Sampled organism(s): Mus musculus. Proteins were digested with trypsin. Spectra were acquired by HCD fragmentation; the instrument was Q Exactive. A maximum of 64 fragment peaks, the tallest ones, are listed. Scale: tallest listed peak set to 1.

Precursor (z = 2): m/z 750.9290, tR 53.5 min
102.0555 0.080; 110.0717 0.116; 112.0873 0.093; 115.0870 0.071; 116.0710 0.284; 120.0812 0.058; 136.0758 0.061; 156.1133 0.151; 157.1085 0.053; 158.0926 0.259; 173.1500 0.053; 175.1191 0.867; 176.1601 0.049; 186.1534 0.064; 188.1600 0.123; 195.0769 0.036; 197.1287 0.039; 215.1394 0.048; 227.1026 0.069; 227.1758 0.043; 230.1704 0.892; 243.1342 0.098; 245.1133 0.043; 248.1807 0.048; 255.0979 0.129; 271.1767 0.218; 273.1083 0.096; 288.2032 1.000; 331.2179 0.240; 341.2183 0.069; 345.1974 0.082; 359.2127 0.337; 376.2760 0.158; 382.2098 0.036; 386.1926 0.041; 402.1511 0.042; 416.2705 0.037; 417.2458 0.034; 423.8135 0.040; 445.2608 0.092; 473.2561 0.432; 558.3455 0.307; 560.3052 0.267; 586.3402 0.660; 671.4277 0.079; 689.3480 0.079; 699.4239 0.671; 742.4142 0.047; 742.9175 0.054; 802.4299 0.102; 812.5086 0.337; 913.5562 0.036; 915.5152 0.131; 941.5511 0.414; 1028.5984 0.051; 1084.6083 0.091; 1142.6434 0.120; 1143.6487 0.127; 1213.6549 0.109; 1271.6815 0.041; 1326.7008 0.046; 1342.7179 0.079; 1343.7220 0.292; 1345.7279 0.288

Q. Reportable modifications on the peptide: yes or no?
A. Affirmative: a TMT 6/10/11-plex tag on the N-terminus and methylation on E7.

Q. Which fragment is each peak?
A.
* 102.06 = immonium E
* 112.09 = immonium R-17
* 157.11 = y1-18
* 158.09 = y1-17
* 175.12 = y1
* 215.14 = internal-LE-28
* 227.18 = internal-LL
* 230.17 = intact tag
* 243.13 = internal-LE
* 245.11 = internal-EE[Methyl]-28
* 255.10 = internal-EE[Methyl]-18
* 271.18 = y2-17
* 273.11 = internal-EE[Methyl]
* 288.20 = y2
* 331.22 = a1
* 341.22 = internal-NLL
* 359.21 = b1
* 386.19 = internal-LEE[Methyl]
* 402.15 = internal-EE[Methyl]E
* 417.25 = y3
* 445.26 = a2
* 473.26 = b2
* 558.35 = a3
* 560.31 = y4
* 586.34 = b3
* 671.43 = a4
* 689.35 = y5
* 699.42 = b4
* 742.41 = precursor-17^2+
* 742.92 = precursor-17^2+ isotope
* 802.43 = y6
* 812.51 = b5
* 913.56 = a6
* 915.52 = y7
* 941.55 = b6
* 1028.60 = y8
* 1084.61 = b7
* 1142.64 = y9
* 1143.65 = y9 isotope
* 1213.65 = b8

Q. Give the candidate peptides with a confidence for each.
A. [TMT6plex]-ENLLLEE[Methyl]ELR
Reliability: highly likely
Other candidates: none close

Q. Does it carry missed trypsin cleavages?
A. No, none.

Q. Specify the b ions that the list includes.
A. b1, b2, b3, b4, b5, b6, b7 and b8.